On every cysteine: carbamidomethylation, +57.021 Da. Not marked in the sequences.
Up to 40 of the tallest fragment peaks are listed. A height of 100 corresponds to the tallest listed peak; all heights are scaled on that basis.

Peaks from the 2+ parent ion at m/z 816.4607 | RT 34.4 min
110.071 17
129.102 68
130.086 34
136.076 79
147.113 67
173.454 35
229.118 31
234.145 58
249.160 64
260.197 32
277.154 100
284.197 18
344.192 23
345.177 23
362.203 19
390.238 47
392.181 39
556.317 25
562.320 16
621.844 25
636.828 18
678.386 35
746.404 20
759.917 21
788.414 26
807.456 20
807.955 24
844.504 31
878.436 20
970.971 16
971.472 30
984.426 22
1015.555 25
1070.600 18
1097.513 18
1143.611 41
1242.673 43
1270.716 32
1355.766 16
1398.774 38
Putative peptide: LYIVQARPETVQSK
Reliability: 99%
Molecular formula: C73H122N20O22
Intensity explained: 74%
Protein: Phosphoenolpyruvate synthase (ppsA, A0AA86ALG4)
Position in protein: 322-335
Taxon: Sulfurospirillum multivorans
Measured neutral mass: 1630.907 Da
Ion assignments:
110.071 17 ?
129.102 68 y1-18
130.086 34 y1-17
136.076 79 imm. Y
147.113 67 y1
173.454 35 ?
229.118 31 ?
234.145 58 y2
249.160 64 a2
260.197 32 ?
277.154 100 b2
284.197 18 ?
344.192 23 y3-18
345.177 23 y3-17
362.203 19 y3
390.238 47 b3
392.181 39 ?
556.317 25 ?
562.320 16 y5
621.844 25 y11^2
636.828 18 ?
678.386 35 y12^2
746.404 20 ?
759.917 21 y13^2
788.414 26 y7
807.456 20 precursor-18^2
807.955 24 precursor-18^2 iso1
844.504 31 b7
878.436 20 ?
970.971 16 ?
971.472 30 ?
984.426 22 ?
1015.555 25 y9
1070.600 18 b9
1097.513 18 ?
1143.611 41 y10
1242.673 43 y11
1270.716 32 b11
1355.766 16 y12
1398.774 38 b12

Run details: Species in the dataset: Sulfurospirillum multivorans and Sulfurospirillum cavolei NBRC 109482. Proteins were subjected to digestion with trypsin. Recorded with HCD fragmentation (instrument: Orbitrap Fusion).